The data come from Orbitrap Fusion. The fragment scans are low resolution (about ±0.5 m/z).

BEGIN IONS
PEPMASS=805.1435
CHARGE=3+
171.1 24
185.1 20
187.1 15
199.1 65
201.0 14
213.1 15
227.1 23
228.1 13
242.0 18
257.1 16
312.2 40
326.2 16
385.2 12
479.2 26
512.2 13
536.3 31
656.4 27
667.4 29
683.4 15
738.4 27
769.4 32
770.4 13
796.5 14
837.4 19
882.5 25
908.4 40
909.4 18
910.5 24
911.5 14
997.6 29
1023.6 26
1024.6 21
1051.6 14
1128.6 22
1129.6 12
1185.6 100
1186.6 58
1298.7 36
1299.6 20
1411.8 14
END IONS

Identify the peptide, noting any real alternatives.
ILVQQTLNILQQLAVAMGPNIK[Label:13C(6)15N(2)]
Estimated probability: 99%

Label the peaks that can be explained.
a2	199.1
b2	227.1
b3	326.2
y4	479.2
y5	536.3
y6	667.4
b6	683.4
y7	738.4
b7	796.5
y8	837.4
a8	882.5
y9	908.4
y9 13C	909.4
b8	910.5
b8 13C	911.5
b9	1023.6
b9 13C	1024.6